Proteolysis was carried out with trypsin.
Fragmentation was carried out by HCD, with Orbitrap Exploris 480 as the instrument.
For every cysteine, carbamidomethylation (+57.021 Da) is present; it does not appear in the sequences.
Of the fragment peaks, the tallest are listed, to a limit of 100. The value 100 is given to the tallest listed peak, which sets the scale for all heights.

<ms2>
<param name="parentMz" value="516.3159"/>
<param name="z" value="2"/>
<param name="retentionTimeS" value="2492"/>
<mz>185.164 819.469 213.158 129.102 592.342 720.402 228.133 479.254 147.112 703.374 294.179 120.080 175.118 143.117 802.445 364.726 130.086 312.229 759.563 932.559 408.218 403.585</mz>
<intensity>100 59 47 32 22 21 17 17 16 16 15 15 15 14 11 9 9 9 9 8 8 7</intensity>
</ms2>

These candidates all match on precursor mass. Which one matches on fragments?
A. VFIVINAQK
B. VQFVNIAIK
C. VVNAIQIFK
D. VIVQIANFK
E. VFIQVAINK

Choice D (VIVQIANFK). The counts of b and y ions that match are 2 for A, 3 for B, 3 for C, 10 for D and 2 for E.

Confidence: 99%
Marked peaks: 147.112 = y1 | 294.179 = y2 | 408.218 = y3 | 479.254 = y4 | 592.342 = y5 | 720.402 = y6 | 819.469 = y7 | 932.559 = y8 | 213.158 = b2 | 312.229 = b3 | 129.102 = y1-H2O | 130.086 = y1-NH3 | 703.374 = y6-NH3 | 802.445 = y7-NH3 | 185.164 = a2 | 228.133 = int. VQ | 120.080 = immonium F